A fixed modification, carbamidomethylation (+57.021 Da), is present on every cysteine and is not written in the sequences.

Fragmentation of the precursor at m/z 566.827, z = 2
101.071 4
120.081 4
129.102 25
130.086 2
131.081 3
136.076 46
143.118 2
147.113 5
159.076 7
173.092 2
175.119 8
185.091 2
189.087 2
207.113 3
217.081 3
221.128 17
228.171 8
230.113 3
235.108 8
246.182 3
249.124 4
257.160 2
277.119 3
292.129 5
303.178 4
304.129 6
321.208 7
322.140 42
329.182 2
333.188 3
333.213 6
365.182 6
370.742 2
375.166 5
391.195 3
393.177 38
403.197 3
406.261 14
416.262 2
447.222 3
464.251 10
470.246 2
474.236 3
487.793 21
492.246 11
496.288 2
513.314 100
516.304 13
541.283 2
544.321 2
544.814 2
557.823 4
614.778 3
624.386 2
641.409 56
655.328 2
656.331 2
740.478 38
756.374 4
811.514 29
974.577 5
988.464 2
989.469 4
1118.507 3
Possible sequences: {"TGYAVKPIAGR": "firm, 99%"}
Intensity explained: 80%
Backbone bonds with an ion: 9 of 10
Neutral mass: 1131.639 Da
Order taken from the database: A9-G10
Interpreted peaks:
101.071 4 ?
120.081 4 ?
129.102 25 ?
130.086 2 ?
131.081 3 a2
136.076 46 immonium Y
143.118 2 ?
147.113 5 ?
159.076 7 b2
173.092 2 ?
175.119 8 y1
185.091 2 ?
189.087 2 ?
207.113 3 int(YA-CO)
217.081 3 ?
221.128 17 ?
228.171 8 int(VK)
230.113 3 ?
235.108 8 int(YA)
246.182 3 ?
249.124 4 ?
257.160 2 y5(2+)
277.119 3 ?
292.129 5 int(GYA)
303.178 4 y3
304.129 6 b3-H2O
321.208 7 y6(2+)
322.140 42 b3
329.182 2 ?
333.188 3 ?
333.213 6 ?
365.182 6 a4
370.742 2 y7(2+)
375.166 5 b4-H2O
391.195 3 int(GYAV)
393.177 38 b4
403.197 3 ?
406.261 14 y8(2+)
416.262 2 y4
447.222 3 ?
464.251 10 a5
470.246 2 ?
474.236 3 b5-H2O
487.793 21 y9(2+)
492.246 11 b5
496.288 2 y5-NH3
513.314 100 y5
516.304 13 y10(2+)
541.283 2 ?
544.321 2 ?
544.814 2 ?
557.823 4 parent-H2O(2+)
614.778 3 ?
624.386 2 y6-NH3
641.409 56 y6
655.328 2 ?
656.331 2 ?
740.478 38 y7
756.374 4 ?
811.514 29 y8
974.577 5 y9
988.464 2 ?
989.469 4 ?
1118.507 3 ?
Likely co-fragmented peptide: TFTTQETMTNAHSAR/3 at m/z 565.93, with b2 249.124, y3 333.188, y4 470.246, y5 541.283, y6 655.328, y7 756.374, y9 988.464

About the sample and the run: The enzyme used for digestion was trypsin. The mass spectrometer used was Orbitrap Exploris 480, with HCD as the fragmentation method.